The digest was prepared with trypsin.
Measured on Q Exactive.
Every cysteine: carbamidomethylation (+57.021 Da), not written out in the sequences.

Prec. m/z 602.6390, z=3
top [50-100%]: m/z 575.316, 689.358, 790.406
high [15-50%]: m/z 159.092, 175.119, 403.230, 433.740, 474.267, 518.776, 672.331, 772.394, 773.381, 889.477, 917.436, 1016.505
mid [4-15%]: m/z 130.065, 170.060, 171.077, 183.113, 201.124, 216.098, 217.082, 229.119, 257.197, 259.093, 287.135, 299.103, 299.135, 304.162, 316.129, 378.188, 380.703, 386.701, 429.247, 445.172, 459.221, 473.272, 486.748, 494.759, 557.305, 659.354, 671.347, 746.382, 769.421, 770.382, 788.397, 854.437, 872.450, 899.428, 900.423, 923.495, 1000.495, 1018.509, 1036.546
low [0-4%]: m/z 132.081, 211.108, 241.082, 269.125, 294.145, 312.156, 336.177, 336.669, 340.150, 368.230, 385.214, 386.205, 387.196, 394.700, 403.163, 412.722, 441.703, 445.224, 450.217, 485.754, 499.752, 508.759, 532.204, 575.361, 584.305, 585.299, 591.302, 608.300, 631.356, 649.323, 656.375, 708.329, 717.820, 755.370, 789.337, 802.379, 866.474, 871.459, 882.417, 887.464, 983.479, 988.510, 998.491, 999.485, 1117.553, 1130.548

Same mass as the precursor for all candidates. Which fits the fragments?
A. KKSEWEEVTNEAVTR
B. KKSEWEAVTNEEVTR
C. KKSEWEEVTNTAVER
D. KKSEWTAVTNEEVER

Answer: C

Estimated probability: 0.99
Interpreted peaks:
  159.092 immonium W
  175.119 y1
  183.113 int(VT-18)
  201.124 int(VT)
  211.108 int(EV-18)
  216.098 int(TN)
  217.082 int(SE)
  229.119 int(EV)
  241.082 int(EE-18)
  257.197 b2
  259.093 int(EE)
  287.135 y2-17
  304.162 y2
  316.129 int(EW)
  336.177 y6-18^2+
  336.669 y6-17^2+
  386.205 y3-17
  386.701 y7-18^2+
  387.196 y7-17^2+
  394.700 b6^2+
  403.163 int(SEW)
  403.230 y3
  445.172 int(EWE)
  450.217 b7-18^2+
  459.221 b7^2+
  473.272 b4
  474.267 y4
  499.752 b8-18^2+
  508.759 b8^2+
  532.204 int(SEWE)
  557.305 y5-18
  575.316 y5
  631.356 a5
  659.354 b5
  671.347 y6-18
  672.331 y6-17
  689.358 y6
  770.382 b6-18
  772.394 y7-18
  773.381 y7-17
  788.397 b6
  790.406 y7
  871.459 y8-18
  872.450 y8-17
  889.477 y8
  899.428 b7-18
  900.423 b7-18 isotope
  917.436 b7
  988.510 a8
  998.491 b8-18
  999.485 b8-17
  1016.505 b8
  1018.509 y9
  1117.553 b9